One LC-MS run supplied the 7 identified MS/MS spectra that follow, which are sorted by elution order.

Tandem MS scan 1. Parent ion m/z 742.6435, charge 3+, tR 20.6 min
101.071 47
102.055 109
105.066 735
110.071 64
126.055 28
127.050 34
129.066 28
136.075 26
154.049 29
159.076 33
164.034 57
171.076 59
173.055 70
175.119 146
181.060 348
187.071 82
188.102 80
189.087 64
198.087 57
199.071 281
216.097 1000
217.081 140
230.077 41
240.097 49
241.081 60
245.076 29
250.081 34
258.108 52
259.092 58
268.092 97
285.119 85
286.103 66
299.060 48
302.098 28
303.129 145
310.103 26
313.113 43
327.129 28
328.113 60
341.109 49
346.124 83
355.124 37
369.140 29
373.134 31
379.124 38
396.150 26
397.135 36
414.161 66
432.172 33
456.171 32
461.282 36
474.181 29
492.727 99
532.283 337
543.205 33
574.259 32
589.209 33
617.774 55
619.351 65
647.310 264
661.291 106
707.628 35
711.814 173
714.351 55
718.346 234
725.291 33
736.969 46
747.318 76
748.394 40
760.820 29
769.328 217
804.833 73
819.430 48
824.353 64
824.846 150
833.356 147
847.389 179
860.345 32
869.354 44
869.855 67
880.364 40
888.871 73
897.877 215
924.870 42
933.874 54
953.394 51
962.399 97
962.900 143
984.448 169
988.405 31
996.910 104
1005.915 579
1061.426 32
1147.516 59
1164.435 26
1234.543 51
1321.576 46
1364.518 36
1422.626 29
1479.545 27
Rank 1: SQSEEQDTSSYHEAN(deam)GNSVR, probability 99%
Mass error: -0.8 ppm; Stretches of unproven order: S1-Q2, G16-V19
Assigned peaks: 101.07 -> Imm-Q | 102.06 -> Imm-E | 110.07 -> Imm-H | 136.08 -> Imm-Y | 159.08 -> internal-AN(deam)-CO | 171.08 -> internal-TS-H2O | 173.06 -> internal-N(deam)G | 175.12 -> y1 | 187.07 -> internal-AN(deam) | 188.10 -> a2 | 189.09 -> internal-TS | 198.09 -> b2-H2O | 199.07 -> b2-NH3 | 216.10 -> b2 | 217.08 -> internal-SE | 240.10 -> internal-EQ-H2O | 241.08 -> internal-EE-H2O | 258.11 -> internal-EQ | 259.09 -> internal-EE | 285.12 -> b3-H2O | 286.10 -> b3-NH3 | 303.13 -> b3 | 328.11 -> internal-SEE-H2O | 346.12 -> internal-SEE | 355.12 -> internal-EQD-H2O | 373.13 -> internal-EQD | 414.16 -> b4-H2O | 432.17 -> b4 | 474.18 -> internal-QSEE | 492.73 -> y9++ | 532.28 -> y5 | 543.21 -> b5-H2O | 574.26 -> y10++ | 617.77 -> y11++ | 647.31 -> y6 | 661.29 -> y12++ | 711.81 -> y13++ | 718.35 -> y7 | 736.97 -> p-NH3+++ | 760.82 -> y14-NH3++ | 769.33 -> y14++ | 824.35 -> y15-H2O++ | 824.85 -> y15-NH3++ | 833.36 -> y15++ | 847.39 -> y8 | 888.87 -> y16-H2O++ | 897.88 -> y16++ | 953.39 -> y17-H2O++ | 962.40 -> y17++ | 962.90 -> y17++ 13C | 984.45 -> y9 | 996.91 -> y18-H2O++ | 1005.92 -> y18++ | 1061.43 -> y19-NH3++ | 1147.52 -> y10 | 1234.54 -> y11 | 1321.58 -> y12 | 1422.63 -> y13

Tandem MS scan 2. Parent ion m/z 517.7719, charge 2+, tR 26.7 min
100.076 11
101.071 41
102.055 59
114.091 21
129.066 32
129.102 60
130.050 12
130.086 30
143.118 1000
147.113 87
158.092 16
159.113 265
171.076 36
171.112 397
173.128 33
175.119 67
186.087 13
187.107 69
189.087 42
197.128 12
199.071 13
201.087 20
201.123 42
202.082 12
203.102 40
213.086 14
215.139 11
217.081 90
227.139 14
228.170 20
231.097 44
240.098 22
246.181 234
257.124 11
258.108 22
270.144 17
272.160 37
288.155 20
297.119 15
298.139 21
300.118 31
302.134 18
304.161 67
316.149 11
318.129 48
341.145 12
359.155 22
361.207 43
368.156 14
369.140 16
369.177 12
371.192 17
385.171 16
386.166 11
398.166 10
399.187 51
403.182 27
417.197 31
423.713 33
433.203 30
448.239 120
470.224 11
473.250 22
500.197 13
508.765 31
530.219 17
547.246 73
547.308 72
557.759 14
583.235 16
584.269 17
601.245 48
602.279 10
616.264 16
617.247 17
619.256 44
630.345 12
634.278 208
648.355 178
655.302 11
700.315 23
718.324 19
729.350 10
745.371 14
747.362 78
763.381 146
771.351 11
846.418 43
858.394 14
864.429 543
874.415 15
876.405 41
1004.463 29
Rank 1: AVTDTVSDVK, probability 99%
Mass error: +0.1 ppm; Stretches of unproven order: A1-V2
Assigned peaks: 129.10 -> y1-H2O | 130.09 -> y1-NH3 | 143.12 -> a2 | 147.11 -> y1 | 171.11 -> b2 | 173.13 -> internal-VT-CO | 189.09 -> internal-TD-CO | 199.07 -> internal-TD-H2O | 201.12 -> internal-VT | 217.08 -> internal-TD | 228.17 -> y2-H2O | 246.18 -> y2 | 272.16 -> b3 | 298.14 -> internal-VTD-H2O | 300.12 -> internal-TDT-H2O | 302.13 -> internal-VSD | 316.15 -> internal-VTD | 318.13 -> internal-TDT | 361.21 -> y3 | 369.18 -> b4-H2O | 403.18 -> internal-DTVS | 423.71 -> y8-H2O++ | 448.24 -> y4 | 470.22 -> b5-H2O | 473.25 -> y9-H2O++ | 508.77 -> p-H2O++ | 547.31 -> y5 | 630.35 -> y6-H2O | 648.36 -> y6 | 745.37 -> y7-H2O | 763.38 -> y7 | 771.35 -> b8-H2O | 846.42 -> y8-H2O | 864.43 -> y8
Likely also present: SVTEQGAELSNEER [z=3] - 175.12 -> y1 | 187.11 -> b2 | 288.16 -> b3 | 304.16 -> y2 | 417.20 -> b4 | 433.20 -> y3 | 547.25 -> y4 | 602.28 -> b6 | 634.28 -> y5 | 747.36 -> y6 | 876.41 -> y7 | 1004.46 -> y9

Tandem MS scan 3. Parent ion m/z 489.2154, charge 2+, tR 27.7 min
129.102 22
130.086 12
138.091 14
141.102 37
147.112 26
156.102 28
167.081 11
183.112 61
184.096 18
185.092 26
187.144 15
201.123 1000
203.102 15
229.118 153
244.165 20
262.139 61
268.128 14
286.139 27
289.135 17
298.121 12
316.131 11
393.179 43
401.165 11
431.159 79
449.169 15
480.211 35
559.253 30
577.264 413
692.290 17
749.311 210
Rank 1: DLGDPSMDK, probability 99%
Mass error: -0.9 ppm; Stretches of unproven order: D1-L2
Assigned peaks: 129.10 -> y1-H2O | 130.09 -> y1-NH3 | 147.11 -> y1 | 167.08 -> internal-PS-H2O | 185.09 -> internal-PS | 201.12 -> a2 | 229.12 -> b2 | 262.14 -> y2 | 268.13 -> b3-H2O | 286.14 -> b3 | 289.14 -> y5++ | 298.12 -> internal-PSM-H2O | 316.13 -> internal-PSM | 393.18 -> y3 | 401.17 -> b4 | 431.16 -> internal-DPSM | 480.21 -> y4 | 559.25 -> y5-H2O | 577.26 -> y5 | 692.29 -> y6 | 749.31 -> y7

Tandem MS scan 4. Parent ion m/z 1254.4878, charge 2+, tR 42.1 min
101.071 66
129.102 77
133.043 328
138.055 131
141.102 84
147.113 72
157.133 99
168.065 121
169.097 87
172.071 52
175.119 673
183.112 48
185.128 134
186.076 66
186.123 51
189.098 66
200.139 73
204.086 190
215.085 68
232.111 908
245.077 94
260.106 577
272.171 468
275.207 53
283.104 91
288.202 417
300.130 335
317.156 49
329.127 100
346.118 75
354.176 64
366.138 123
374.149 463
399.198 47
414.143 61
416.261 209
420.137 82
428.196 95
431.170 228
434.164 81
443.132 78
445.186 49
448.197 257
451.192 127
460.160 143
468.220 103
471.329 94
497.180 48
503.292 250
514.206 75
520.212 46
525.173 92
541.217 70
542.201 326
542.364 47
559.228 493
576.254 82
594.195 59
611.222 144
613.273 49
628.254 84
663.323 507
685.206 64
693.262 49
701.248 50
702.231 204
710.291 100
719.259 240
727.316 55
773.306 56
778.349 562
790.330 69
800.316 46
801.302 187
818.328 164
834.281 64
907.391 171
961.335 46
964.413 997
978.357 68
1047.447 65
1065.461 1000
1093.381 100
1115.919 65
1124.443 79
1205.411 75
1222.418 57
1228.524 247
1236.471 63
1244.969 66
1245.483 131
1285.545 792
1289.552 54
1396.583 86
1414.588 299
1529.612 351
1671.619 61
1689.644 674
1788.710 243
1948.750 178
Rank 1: C(cam)VNGQC(cam)VC(cam)DEGYTGEDC(cam)SQLR picked at isotope +1, probability 90%
Stretches of unproven order: C1-V2
Assigned peaks: 101.07 -> Imm-Q | 133.04 -> a1 | 172.07 -> internal-NG | 175.12 -> y1 | 232.11 -> a2 | 245.08 -> internal-DE | 260.11 -> b2 | 288.20 -> y2 | 300.13 -> internal-NGQ | 346.12 -> internal-GQC(cam) | 374.15 -> b3 | 399.20 -> internal-VNGQ | 414.14 -> b4-NH3 | 416.26 -> y3 | 420.14 -> internal-C(cam)VC(cam) | 431.17 -> b4 | 445.19 -> internal-GQC(cam)V | 460.16 -> internal-NGQC(cam) | 503.29 -> y4 | 541.22 -> b5-H2O | 542.20 -> b5-NH3 | 559.23 -> b5 | 663.32 -> y5 | 701.25 -> b6-H2O | 702.23 -> b6-NH3 | 719.26 -> b6 | 778.35 -> y6 | 790.33 -> a7 | 800.32 -> b7-H2O | 801.30 -> b7-NH3 | 818.33 -> b7 | 907.39 -> y7 | 961.34 -> b8-NH3 | 964.41 -> y8 | 978.36 -> b8 | 1047.45 -> y9-H2O | 1065.46 -> y9 | 1093.38 -> b9 | 1115.92 -> y19-NH3++ | 1124.44 -> y19++ | 1222.42 -> b10 | 1228.52 -> y10 | 1244.97 -> p-H2O++ | 1245.48 -> p-NH3++ | 1285.55 -> y11 | 1396.58 -> y12-H2O | 1414.59 -> y12 | 1529.61 -> y13 | 1671.62 -> y14-H2O | 1689.64 -> y14 | 1788.71 -> y15 | 1948.75 -> y16

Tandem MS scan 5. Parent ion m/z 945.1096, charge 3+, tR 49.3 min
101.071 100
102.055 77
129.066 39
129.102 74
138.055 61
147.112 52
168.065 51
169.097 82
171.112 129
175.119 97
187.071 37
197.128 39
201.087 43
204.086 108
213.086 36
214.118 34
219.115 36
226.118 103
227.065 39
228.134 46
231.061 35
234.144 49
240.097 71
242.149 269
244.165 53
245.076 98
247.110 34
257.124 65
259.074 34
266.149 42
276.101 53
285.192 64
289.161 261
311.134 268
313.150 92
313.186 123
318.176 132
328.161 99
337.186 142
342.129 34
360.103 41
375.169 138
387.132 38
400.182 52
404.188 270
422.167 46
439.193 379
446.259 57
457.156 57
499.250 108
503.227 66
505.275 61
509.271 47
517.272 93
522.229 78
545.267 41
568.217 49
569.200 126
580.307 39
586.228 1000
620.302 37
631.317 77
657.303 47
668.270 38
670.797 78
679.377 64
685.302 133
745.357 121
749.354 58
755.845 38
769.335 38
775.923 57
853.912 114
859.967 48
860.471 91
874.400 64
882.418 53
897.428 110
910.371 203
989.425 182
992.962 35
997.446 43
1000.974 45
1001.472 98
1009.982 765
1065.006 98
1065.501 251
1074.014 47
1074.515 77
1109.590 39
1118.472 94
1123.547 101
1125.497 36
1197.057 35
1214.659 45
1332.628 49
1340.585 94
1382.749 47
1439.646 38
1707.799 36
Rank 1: Q(deam)AQQMVQPQSPVAVSQSKPGC(cam)YDNGK, probability 85%; QAQQ(deam)MVQPQSPVAVSQSKPGC(cam)YDNGK, probability 5%
Mass error: -3.6 ppm; Stretches of unproven order: Q1-A2, Q3-M5, P8-Q9, P11-V12, S15-Q16, S17-K18, P19-D23, N24-G25
Assigned peaks (best match): 101.07 -> Imm-Q | 102.06 -> a1 | 129.10 -> y1-H2O | 147.11 -> y1 | 201.09 -> b2 | 311.13 -> b3-H2O | 313.15 -> internal-PQS | 313.19 -> internal-SKP | 318.18 -> y3 | 328.16 -> internal-AQQ | 439.19 -> b4-H2O | 509.27 -> internal-PQSPV | 580.31 -> internal-PQSPVA | 670.80 -> y12++ | 755.85 -> y14++ | 853.91 -> y16++ | 897.43 -> y17++ | 910.37 -> y8 | 1000.97 -> y19-H2O++ | 1001.47 -> y19-NH3++ | 1009.98 -> y19++ | 1065.01 -> y20-H2O++ | 1065.50 -> y20-NH3++ | 1074.01 -> y20++ | 1074.52 -> y20++ 13C | 1123.55 -> y21++ | 1125.50 -> y10 | 1340.59 -> y12 | 1439.65 -> y13

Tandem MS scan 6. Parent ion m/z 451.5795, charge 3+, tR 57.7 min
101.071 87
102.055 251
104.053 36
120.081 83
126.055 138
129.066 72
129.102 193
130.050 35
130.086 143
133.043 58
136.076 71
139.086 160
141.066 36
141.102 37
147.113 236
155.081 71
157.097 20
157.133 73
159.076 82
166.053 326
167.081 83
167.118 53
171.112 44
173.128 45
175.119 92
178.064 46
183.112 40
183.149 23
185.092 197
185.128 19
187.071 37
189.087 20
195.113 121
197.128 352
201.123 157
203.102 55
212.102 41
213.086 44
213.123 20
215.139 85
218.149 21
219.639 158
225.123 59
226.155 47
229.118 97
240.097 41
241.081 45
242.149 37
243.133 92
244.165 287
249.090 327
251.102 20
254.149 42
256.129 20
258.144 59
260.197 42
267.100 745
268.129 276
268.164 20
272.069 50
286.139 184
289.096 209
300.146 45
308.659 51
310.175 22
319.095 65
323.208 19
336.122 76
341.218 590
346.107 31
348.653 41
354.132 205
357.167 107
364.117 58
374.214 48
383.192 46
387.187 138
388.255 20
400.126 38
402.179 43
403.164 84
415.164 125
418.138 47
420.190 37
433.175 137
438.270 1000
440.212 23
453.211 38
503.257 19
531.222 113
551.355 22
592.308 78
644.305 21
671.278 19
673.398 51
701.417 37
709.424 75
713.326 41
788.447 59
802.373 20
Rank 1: LEC(cam)QISAIPPPK, probability 99%
Mass error: -0.2 ppm; Stretches of unproven order: L1-E2, S6-A7
Assigned peaks: 101.07 -> Imm-Q | 102.06 -> Imm-E | 129.10 -> y1-H2O | 130.09 -> y1-NH3 | 133.04 -> Imm-C(cam) | 147.11 -> y1 | 171.11 -> y3++ | 215.14 -> a2 | 219.64 -> y4++ | 225.12 -> b2-H2O | 226.16 -> y2-H2O | 243.13 -> b2 | 244.17 -> y2 | 323.21 -> y3-H2O | 341.22 -> y3 | 400.13 -> internal-EC(cam)Q-H2O | 402.18 -> internal-C(cam)QI | 403.16 -> b3 | 418.14 -> internal-EC(cam)Q | 438.27 -> y4 | 531.22 -> b4 | 551.36 -> y5 | 644.31 -> b5 | 709.42 -> y7 | 713.33 -> b6-H2O | 802.37 -> b7

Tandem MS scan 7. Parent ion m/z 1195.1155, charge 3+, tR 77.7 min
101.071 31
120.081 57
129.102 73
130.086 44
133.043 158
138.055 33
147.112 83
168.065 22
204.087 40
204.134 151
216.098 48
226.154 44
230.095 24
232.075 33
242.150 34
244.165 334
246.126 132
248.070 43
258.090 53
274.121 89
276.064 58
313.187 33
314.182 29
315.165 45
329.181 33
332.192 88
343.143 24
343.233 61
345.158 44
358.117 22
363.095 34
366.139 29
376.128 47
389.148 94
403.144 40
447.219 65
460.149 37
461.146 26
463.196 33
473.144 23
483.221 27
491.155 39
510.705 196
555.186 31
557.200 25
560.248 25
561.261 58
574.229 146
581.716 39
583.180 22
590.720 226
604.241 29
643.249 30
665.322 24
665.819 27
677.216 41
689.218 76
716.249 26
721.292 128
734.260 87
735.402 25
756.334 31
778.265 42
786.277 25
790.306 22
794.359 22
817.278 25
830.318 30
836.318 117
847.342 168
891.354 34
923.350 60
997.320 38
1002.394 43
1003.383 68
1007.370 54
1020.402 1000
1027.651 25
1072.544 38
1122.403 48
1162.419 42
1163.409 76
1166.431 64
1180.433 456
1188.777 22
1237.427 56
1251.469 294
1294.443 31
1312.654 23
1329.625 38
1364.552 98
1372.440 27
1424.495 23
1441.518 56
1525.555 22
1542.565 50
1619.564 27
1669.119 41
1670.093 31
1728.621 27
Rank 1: C(cam)IDGQC(cam)IC(cam)DDGFTGEDC(cam)SQLAC(cam)PSDC(cam)NDQGK picked at isotope +1, probability 90%
Stretches of unproven order: C1-I2, G4-Q5, G14-E15, D16-Q19
Assigned peaks: 101.07 -> Imm-Q | 120.08 -> Imm-F | 129.10 -> y1-H2O | 130.09 -> y1-NH3 | 133.04 -> a1 | 147.11 -> y1 | 204.13 -> y2 | 216.10 -> internal-SQ | 230.10 -> internal-C(cam)P-CO | 232.08 -> internal-AC(cam) | 242.15 -> internal-QL | 246.13 -> a2 | 248.07 -> internal-C(cam)S | 258.09 -> internal-C(cam)P | 274.12 -> b2 | 276.06 -> internal-C(cam)D | 313.19 -> internal-QLA | 314.18 -> y3-H2O | 315.17 -> y3-NH3 | 329.18 -> internal-SQL | 332.19 -> y3 | 345.16 -> internal-LAC(cam) | 358.12 -> internal-C(cam)SQ-H2O | 363.10 -> internal-DC(cam)S | 376.13 -> internal-C(cam)SQ | 389.15 -> b3 | 403.14 -> internal-TGED | 447.22 -> y4 | 460.15 -> internal-C(cam)PSD | 461.15 -> internal-DGQC(cam) | 491.16 -> internal-DC(cam)SQ | 510.71 -> y9++ | 557.20 -> b5-NH3 | 561.26 -> y5 | 574.23 -> b5 | 581.72 -> y10-H2O++ | 590.72 -> y10++ | 689.22 -> internal-PSDC(cam)ND | 716.25 -> b6-H2O | 721.29 -> y6 | 734.26 -> b6 | 830.32 -> b7-NH3 | 836.32 -> y7 | 847.34 -> b7 | 923.35 -> y8 | 1002.39 -> y9-H2O | 1003.38 -> y9-NH3 | 1007.37 -> b8 | 1020.40 -> y9 | 1122.40 -> b9 | 1162.42 -> y10-H2O | 1163.41 -> y10-NH3 | 1180.43 -> y10 | 1188.78 -> p-H2O+++ | 1237.43 -> b10 | 1251.47 -> y11 | 1294.44 -> b11 | 1364.55 -> y12 | 1424.50 -> b12-NH3 | 1441.52 -> b12 | 1542.57 -> b13 | 1728.62 -> b15

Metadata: The biological material was derived from Homo sapiens. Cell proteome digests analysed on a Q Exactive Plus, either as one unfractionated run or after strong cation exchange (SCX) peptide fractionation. The sample: method: strong cation exchange fractionation; extract: strong cation exchange peptide fraction; fraction: SCX fraction 2. Cleaved with trypsin. For these spectra the fragmentation method was HCD.